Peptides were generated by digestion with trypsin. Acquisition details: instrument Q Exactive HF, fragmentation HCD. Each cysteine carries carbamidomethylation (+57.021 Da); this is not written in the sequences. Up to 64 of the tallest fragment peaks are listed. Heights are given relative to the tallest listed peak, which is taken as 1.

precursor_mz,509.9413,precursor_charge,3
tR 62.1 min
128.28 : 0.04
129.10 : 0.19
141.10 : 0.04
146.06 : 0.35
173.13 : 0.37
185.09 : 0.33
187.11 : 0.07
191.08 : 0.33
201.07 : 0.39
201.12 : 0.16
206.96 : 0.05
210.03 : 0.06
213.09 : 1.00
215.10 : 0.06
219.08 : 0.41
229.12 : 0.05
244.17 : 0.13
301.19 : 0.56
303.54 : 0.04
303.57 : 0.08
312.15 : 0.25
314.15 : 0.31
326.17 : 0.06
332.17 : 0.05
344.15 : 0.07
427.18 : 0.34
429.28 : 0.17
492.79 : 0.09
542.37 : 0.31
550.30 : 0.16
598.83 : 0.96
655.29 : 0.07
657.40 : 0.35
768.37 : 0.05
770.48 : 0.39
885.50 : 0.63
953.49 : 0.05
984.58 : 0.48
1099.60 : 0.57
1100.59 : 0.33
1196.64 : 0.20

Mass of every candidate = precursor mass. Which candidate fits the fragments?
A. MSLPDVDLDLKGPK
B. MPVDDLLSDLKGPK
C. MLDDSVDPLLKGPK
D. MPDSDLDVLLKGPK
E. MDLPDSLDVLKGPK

Option A, MSLPDVDLDLKGPK.

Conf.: confident
Fragment ions: 244.17: y2 | 301.19: y3 | 429.28: y4 | 542.37: y5 | 657.40: y6 | 770.48: y7 | 885.50: y8 | 984.58: y9 | 492.79: y9(2+) | 1099.60: y10 | 550.30: y10(2+) | 1196.64: y11 | 598.83: y11(2+) | 219.08: b2 | 332.17: b3 | 129.10: y1-H2O | 201.07: b2-H2O | 314.15: b3-H2O | 191.08: a2 | 173.13: internal-SL-CO | 185.09: internal-PD-CO | 187.11: internal-DV-CO | 201.12: internal-SL | 213.09: internal-PD | 215.10: internal-DV | 229.12: internal-DL | 312.15: internal-PDV | 326.17: internal-LPD | 344.15: internal-DLD | 427.18: internal-PDVD | 655.29: internal-PDVDLD